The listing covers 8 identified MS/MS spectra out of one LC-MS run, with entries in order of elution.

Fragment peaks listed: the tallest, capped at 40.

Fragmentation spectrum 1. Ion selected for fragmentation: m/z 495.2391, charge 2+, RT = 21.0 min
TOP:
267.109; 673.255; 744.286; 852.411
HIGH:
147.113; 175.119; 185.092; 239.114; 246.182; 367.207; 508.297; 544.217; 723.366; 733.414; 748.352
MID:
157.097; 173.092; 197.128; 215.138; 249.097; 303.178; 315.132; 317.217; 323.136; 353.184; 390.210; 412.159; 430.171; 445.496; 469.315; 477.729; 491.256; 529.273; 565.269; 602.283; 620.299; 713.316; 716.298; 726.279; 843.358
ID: HEYNEAVK (0.99)
Monoisotopic mass: 988.4614 Da
Fragment assignments:
673.255  b5+
744.286  b6+
267.109  b2+
852.411  y7+
723.366  y6+
147.113  y1+
544.217  b4+
239.114  a2+
246.182  y2+
843.358  b7+
317.217  y3+
716.298  a6+
249.097  b2-H2O+
726.279  b6-H2O+
430.171  b3+
412.159  b3-H2O+
353.184  y6-H2O++

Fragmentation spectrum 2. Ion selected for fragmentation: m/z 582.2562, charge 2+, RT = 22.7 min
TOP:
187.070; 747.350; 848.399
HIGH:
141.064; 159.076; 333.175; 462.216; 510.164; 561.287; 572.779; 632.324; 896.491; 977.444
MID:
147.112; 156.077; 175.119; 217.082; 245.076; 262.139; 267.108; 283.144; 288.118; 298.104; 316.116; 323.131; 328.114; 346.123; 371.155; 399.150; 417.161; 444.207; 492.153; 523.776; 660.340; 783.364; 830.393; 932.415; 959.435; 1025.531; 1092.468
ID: ADETDAVEADK (0.99)
Monoisotopic mass: 1162.4990 Da
Fragment assignments:
848.399  y8+
747.350  y7+
187.070  b2+
462.216  y4+
632.324  y6+
977.444  y9+
561.287  y5+
333.175  y3+
159.076  a2+
316.116  b3+
262.139  y2+
1092.468  y10+
399.150  b4-H2O+
444.207  y4-H2O+
217.082  internal-TD
288.118  a3+
245.076  internal-DE
328.114  internal-DET-H2O
959.435  y9-H2O+
417.161  b4+
830.393  y8-H2O+
346.123  internal-DET
147.112  y1+
298.104  b3-H2O+

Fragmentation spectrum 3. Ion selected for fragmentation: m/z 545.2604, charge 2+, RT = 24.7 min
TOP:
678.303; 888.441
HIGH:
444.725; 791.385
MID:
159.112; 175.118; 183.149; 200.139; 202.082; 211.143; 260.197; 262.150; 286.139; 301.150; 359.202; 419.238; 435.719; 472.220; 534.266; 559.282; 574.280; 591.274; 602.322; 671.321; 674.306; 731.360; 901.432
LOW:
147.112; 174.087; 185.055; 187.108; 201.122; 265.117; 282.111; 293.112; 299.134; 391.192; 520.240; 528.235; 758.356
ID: SNPLSAEESR (0.99)
Monoisotopic mass: 1088.5098 Da
Fragment assignments:
678.303  y6+
888.441  y8+
444.725  y8++
791.385  y7+
183.149  internal-PL-CO
202.082  b2+
591.274  y5+
211.143  internal-PL
262.150  y2+
435.719  y8-H2O++
175.118  y1+
520.240  y4+
201.122  internal-LS
299.134  b3+
391.192  y3+
185.055  b2-NH3+
174.087  a2+
282.111  b3-NH3+

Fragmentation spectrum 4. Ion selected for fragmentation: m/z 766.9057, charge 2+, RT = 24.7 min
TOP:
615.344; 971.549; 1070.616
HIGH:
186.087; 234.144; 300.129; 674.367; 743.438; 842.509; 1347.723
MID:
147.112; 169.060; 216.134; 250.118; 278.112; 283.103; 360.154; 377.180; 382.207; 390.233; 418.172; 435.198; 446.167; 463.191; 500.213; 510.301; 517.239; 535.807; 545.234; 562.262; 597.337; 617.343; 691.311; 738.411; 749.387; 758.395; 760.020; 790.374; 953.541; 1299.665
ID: GQNYVEVKPQGVSK (0.99)
Monoisotopic mass: 1531.7995 Da
Fragment assignments:
615.344  y6+
971.549  y9+
1070.616  y10+
743.438  y7+
300.129  b3+
842.509  y8+
186.087  b2+
674.367  y12++
1347.723  y12+
234.144  y2+
435.198  a4+
758.395  precursor-NH3++
463.191  b4+
250.118  internal-NY-CO
278.112  internal-NY
953.541  y9-H2O+
169.060  b2-NH3+
283.103  b3-NH3+
377.180  internal-NYV
390.233  y4+
382.207  internal-PQGV
790.374  b7+
562.262  b5+
545.234  b5-NH3+
1299.665  b12+
147.112  y1+
446.167  b4-NH3+
597.337  y6-H2O+
617.343  y11++
216.134  y2-H2O+
535.807  y10++

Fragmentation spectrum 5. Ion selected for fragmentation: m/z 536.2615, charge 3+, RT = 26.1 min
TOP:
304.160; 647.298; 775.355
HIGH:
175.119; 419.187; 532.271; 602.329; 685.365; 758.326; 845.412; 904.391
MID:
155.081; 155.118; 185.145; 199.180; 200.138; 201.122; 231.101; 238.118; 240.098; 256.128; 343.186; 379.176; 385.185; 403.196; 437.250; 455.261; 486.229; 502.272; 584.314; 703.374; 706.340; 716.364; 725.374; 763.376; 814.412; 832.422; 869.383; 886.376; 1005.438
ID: KAPGTFTEQDLDER (0.99)
Monoisotopic mass: 1605.7635 Da
Fragment assignments:
304.160  y2+
647.298  y5+
775.355  y6+
532.271  y4+
419.187  y3+
758.326  y6-NH3+
904.391  y7+
685.365  b7-H2O+
602.329  b6+
175.119  y1+
455.261  b5+
379.176  y6-H2O++
703.374  b7+
256.128  internal-PGT
403.196  internal-PGTF
832.422  b8+
437.250  b5-H2O+
200.138  b2+
155.081  internal-PG
1005.438  y8+
238.118  internal-PGT-H2O
343.186  b7-H2O++
814.412  b8-H2O+
584.314  b6-H2O+
886.376  y7-H2O+

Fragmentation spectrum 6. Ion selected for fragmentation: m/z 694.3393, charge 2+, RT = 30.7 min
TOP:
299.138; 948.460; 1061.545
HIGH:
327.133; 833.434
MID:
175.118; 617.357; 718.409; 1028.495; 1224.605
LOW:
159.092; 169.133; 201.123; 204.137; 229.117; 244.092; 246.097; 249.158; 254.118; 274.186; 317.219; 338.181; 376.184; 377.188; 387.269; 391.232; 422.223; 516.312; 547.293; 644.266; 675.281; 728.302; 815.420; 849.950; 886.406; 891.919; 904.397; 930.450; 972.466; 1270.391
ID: YYLDDTTEIVR (0.99)
Monoisotopic mass: 1386.6667 Da
Fragment assignments:
1061.545  y9+
299.138  a2+
948.460  y8+
327.133  b2+
833.434  y7+
718.409  y6+
1224.605  y10+
617.357  y5+
175.118  y1+
387.269  y3+
930.450  y8-H2O+
201.123  internal-LD-CO
229.117  internal-LD
815.420  y7-H2O+
516.312  y4+
274.186  y2+

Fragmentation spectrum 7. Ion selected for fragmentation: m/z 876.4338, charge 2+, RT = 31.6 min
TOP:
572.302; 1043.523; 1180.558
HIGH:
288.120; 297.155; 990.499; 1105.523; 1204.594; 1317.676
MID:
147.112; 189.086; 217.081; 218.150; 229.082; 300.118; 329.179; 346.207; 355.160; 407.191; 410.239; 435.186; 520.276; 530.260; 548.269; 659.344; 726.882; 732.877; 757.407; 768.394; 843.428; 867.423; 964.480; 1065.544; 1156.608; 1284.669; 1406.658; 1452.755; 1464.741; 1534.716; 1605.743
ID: (ac)-GEAPAQIPTSFGHELR (0.90)
Monoisotopic mass: 1750.8638 Da
Fragment assignments:
1043.523  y9+
1180.558  b12-H2O+
297.155  internal-PAQ
1156.608  y10+
1452.755  y13+
726.882  y13++
300.118  b3+
229.082  b2+
410.239  internal-PAQI
1284.669  y11+

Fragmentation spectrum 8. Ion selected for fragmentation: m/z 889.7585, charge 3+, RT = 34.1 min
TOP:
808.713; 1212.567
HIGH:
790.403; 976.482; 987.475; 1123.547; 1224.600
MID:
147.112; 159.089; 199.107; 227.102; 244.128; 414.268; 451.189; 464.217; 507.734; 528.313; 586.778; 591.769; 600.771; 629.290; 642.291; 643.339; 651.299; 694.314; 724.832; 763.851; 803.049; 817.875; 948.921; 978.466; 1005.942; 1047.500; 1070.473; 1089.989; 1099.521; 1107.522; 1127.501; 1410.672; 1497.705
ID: SGVPESHPLEHSWTFWFDNPAVK (0.99)
Monoisotopic mass: 2666.2554 Da
Fragment assignments:
1212.567  y20++
808.713  y20+++
976.482  y8+
1224.600  y10+
790.403  y7+
1123.547  y9+
987.475  y16++
1099.521  y18++
414.268  y4+
1127.501  b19++
528.313  y5+
1410.672  y11+
643.339  y6+
817.875  y13++
763.851  b14-H2O++
629.290  b12++
1497.705  y12+
159.089  W immonium
451.189  internal-PESH
199.107  internal-PE-CO
1070.473  b18++
244.128  b3+
694.314  b7+
978.466  y16-H2O++
227.102  internal-PE
1047.500  y17-NH3++
147.112  y1+

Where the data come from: The sample comes from Arabidopsis thaliana. The proteins had been digested by trypsin.